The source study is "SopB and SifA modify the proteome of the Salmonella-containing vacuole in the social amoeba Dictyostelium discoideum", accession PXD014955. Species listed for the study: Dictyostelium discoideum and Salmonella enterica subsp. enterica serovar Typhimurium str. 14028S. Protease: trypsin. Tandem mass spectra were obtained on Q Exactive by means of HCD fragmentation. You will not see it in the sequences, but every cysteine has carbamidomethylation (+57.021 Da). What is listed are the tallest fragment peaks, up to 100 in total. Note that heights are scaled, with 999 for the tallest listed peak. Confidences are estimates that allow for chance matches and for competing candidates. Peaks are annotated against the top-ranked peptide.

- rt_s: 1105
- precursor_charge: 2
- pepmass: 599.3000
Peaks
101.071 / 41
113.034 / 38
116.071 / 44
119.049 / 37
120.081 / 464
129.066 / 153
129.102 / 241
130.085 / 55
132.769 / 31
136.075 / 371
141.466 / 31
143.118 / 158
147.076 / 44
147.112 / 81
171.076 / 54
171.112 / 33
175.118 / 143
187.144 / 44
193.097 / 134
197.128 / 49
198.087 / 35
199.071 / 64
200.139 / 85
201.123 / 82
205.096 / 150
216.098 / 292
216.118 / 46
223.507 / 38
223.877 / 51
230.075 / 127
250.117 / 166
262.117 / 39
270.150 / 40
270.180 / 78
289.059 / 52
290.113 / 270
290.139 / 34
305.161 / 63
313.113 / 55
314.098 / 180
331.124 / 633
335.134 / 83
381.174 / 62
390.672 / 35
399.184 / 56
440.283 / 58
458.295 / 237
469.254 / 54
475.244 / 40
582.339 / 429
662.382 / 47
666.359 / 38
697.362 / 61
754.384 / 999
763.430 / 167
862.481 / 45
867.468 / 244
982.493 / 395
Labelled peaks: 175.118 [y1], 469.254 [y3], 582.339 [y4], 697.362 [y5], 754.384 [y6], 867.468 [y7], 982.493 [y8], 216.098 [b2], 331.124 [b3], 305.161 [y2-NH3], 198.087 [b2-H2O], 199.071 [b2-NH3], 313.113 [b3-H2O], 314.098 [b3-NH3], 143.118 [internal-IG-CO], 171.112 [internal-IG], 230.075 [internal-ND], 120.081 [immonium F]
Best hit: TNDIGDLFFR
Posterior probability: 0.99
Mass error: +2.4 ppm; Backbone bonds with an ion: 7 of 9; Source protein: 3-hydroxyisobutyryl-CoA hydrolase, mitochondrial (hibch, Q55GS6); Position in protein: 105-114; Measured neutral mass: 1196.585 Da